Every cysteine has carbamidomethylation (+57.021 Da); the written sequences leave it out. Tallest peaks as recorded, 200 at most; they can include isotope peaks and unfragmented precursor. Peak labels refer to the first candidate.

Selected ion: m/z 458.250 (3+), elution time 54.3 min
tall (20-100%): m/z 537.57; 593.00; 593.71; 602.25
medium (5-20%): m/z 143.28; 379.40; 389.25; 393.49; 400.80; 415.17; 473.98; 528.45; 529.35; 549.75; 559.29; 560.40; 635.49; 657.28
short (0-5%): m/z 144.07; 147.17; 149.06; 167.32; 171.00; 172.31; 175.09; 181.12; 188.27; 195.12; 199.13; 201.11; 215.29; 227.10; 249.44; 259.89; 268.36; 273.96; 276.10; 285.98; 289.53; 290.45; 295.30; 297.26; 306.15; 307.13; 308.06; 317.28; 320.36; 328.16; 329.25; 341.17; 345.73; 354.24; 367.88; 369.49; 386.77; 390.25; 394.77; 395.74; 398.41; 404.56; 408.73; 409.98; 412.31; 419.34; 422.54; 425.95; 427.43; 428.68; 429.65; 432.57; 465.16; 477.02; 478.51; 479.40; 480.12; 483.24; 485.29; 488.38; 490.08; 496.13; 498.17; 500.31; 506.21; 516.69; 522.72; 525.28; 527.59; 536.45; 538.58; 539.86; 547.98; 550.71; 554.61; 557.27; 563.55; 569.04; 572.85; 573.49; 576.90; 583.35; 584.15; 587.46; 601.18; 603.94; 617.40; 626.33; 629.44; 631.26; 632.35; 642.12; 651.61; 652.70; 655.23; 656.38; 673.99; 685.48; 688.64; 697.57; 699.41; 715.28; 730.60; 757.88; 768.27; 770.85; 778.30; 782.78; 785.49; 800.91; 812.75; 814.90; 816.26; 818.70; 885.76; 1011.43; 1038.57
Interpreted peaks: 147.17 = y1 +K, 389.25 = y3 +LE, 559.29 = y5 +AV, 537.57 = y9++, 602.25 = y10++ +E, 171.00 = b2 +AV, 528.45 = y9-H2O++, 593.00 = y10-H2O++, 657.28 = a6, 390.25 = y3 13C
Sequence: AVEQKEEAVLEK
Chance of being right: 98%
PTMs: none
Calculated mass: 1371.7246 Da
Matched intensity: 39%
Backbone bonds with an ion: 5 of 11
Precursor neutral mass: 1371.728 Da
Order not fixed by the main ion series: A1-V2, Q4-E7, A8-V9, L10-E11

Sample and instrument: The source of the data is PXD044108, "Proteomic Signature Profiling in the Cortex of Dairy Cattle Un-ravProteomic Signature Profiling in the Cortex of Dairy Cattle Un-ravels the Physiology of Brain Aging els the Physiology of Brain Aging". Origin (species): Bos taurus. The proteins had been digested by trypsin. Mass spectrometer LTQ Orbitrap, fragmentation CID. Fragments were measured at unit resolution, so match them within 0.5 m/z.